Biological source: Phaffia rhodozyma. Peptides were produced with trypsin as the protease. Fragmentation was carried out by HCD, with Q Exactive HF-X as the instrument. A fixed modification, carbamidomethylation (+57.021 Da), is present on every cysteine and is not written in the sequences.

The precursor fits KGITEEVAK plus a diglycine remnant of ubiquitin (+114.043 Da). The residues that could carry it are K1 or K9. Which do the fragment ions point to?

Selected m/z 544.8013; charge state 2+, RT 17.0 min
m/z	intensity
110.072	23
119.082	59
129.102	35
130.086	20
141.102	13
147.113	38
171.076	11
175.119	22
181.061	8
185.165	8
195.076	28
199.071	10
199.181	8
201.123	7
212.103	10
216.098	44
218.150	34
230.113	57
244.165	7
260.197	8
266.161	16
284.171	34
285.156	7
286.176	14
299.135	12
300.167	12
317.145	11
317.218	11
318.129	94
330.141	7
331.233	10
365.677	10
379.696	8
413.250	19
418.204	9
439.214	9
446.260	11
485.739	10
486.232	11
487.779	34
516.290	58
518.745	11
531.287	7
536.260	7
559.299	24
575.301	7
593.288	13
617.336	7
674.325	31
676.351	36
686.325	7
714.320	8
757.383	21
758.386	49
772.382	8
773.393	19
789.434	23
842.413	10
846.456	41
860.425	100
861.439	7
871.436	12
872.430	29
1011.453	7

K1 is the site: K(+114.04)GITEEVAK. Judged by y1 at 147.113, y6 at 676.351 and y8 at 846.456, the fit is to K1 and not to K9.

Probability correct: 99%
Fragment ions:
129.102,y1-H2O
130.086,y1-NH3
147.113,y1
201.123,y2-NH3
218.150,y2
300.167,b2
317.218,y3
413.250,b3
446.260,y4
575.301,y5
676.351,y6
772.382,b6
789.434,y7
846.456,y8
Apparently also in the isolation window: SQNPELAGDR (2+), giving y1 175.119, b2 216.098, b3 330.141, y4 418.204, y5 531.287, y7 757.383